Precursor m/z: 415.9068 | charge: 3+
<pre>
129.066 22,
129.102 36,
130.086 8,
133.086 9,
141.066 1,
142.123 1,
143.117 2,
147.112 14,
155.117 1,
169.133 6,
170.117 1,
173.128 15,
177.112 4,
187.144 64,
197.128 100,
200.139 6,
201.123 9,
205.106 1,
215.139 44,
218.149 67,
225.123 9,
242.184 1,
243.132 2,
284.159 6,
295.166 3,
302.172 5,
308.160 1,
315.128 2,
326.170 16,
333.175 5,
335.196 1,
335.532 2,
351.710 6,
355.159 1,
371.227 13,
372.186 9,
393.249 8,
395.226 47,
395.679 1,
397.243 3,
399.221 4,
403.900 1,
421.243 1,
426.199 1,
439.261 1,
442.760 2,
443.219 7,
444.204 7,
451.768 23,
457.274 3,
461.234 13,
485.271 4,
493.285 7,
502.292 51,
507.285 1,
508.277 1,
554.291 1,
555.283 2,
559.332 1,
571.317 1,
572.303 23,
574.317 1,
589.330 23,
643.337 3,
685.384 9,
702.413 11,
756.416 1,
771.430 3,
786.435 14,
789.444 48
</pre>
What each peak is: 147.112: y1 +K; 218.149: y2 +A; 333.175: y3 +D; 461.234: y4 +Q; 589.330: y5 +K; 295.166: y5^2+; 702.413: y6 +L; 351.710: y6^2+; 789.444: y7 +S; 395.226: y7^2+; 451.768: y8^2+ +L; 502.292: y9^2+ +T; 335.196: y9^3+; 243.132: b2 +EI; 129.102: y1-H2O; 130.086: y1-NH3; 200.139: y2-H2O; 201.123: y2-NH3; 444.204: y4-NH3; 571.317: y5-H2O; 572.303: y5-NH3; 685.384: y6-NH3; 771.430: y7-H2O; 442.760: y8-H2O^2+; 493.285: y9-H2O^2+; 225.123: b2-H2O; 326.170: b3-H2O; 215.139: a2; 242.184: internal LK; 284.159: internal TLS-H2O; 302.172: internal TLS; 315.128: internal QDA; 372.186: internal KQD; 457.274: internal SLKQ; 485.271: internal LKQD; 335.532: y9^3+ 13C
Top hit: EITLSLKQDAK - 0.99
PTMs: none
Calculated mass: 1244.6976 Da
Precursor mass error: +0.8 ppm
Bond coverage: 9 of 10
Protein's organism: Homo sapiens
Measured neutral mass: 1244.699 Da
Residues whose order the peaks leave open: E1-I2

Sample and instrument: The sample was taken from Homo sapiens. The protease here was trypsin. Method used for fragmentation: HCD.